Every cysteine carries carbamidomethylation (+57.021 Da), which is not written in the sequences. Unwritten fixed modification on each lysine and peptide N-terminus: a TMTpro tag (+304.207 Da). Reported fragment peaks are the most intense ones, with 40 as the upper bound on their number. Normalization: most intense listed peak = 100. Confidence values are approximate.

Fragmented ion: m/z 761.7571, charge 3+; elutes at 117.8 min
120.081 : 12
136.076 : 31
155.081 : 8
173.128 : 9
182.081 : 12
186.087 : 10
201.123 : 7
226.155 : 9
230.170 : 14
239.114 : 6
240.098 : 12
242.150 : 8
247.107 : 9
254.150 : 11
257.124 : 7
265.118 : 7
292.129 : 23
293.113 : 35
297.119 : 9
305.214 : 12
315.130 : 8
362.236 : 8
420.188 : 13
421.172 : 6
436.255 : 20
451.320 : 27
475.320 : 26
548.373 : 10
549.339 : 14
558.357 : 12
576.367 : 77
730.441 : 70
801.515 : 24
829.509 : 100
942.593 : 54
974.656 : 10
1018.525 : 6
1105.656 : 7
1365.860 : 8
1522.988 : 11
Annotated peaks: 829.509 -> b6+, 576.367 -> b3+, 730.441 -> b5+, 942.593 -> b7+, 293.113 -> y2-NH3+, 136.076 -> immonium Y, 475.320 -> b2+, 801.515 -> a6+, 292.129 -> y2-H2O+, 420.188 -> y3-H2O+, 182.081 -> y1+, 305.214 -> tag ion, 558.357 -> b3-H2O+, 254.150 -> internal PGV, 548.373 -> a3+, 186.087 -> internal GQ, 173.128 -> internal IS-CO, 297.119 -> internal EGQ-H2O, 155.081 -> internal PG, 242.150 -> internal QL, 315.130 -> internal EGQ, 362.236 -> b1+, 1105.656 -> b8+, 257.124 -> internal QQ, 201.123 -> internal IS, 421.172 -> y3-NH3+
Possible sequences: {"GLTPGVIYEGQLISIQQY": "probable"}
PTMs: only the fixed ones
Formula: C99[13C]7H168N22[15N]2O31
Explained intensity: 78%
Bonds covered: 8 of 17
Order not fixed by the main ion series: P4-G5, E9-Q17

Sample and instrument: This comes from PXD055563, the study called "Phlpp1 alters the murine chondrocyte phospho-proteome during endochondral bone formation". Origin (species): Mus musculus. The sample: material: chondrocytes; extract: total protein (unenriched); fraction: 08. Protein cleavage by trypsin. Instrument = Orbitrap Fusion Lumos.